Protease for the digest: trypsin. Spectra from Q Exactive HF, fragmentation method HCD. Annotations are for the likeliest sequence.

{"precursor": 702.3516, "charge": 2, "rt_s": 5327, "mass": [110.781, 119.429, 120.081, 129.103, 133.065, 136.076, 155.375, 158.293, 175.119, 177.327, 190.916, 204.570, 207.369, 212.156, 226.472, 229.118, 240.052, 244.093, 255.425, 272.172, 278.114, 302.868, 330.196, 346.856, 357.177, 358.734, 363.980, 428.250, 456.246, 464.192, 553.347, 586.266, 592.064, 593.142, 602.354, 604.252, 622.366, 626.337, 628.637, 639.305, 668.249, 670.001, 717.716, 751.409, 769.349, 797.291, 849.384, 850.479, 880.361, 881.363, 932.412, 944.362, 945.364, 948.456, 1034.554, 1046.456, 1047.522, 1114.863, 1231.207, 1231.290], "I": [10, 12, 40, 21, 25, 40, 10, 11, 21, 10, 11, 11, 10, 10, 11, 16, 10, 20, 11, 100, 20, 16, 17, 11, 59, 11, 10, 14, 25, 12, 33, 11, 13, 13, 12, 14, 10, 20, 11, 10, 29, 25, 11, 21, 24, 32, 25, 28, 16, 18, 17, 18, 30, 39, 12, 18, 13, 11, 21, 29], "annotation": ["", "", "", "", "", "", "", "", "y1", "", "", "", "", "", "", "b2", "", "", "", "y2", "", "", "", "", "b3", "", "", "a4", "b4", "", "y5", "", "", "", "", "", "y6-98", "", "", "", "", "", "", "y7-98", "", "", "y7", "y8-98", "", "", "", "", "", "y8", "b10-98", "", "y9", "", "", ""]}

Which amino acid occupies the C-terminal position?
Arginine, i.e. R.

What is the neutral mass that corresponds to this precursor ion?
By the relation M = (m/z − 1.00728) × 2, M is 1402.689 Da.

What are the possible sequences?
LDQVVES[Phospho]PAIPR
How sure: 0.99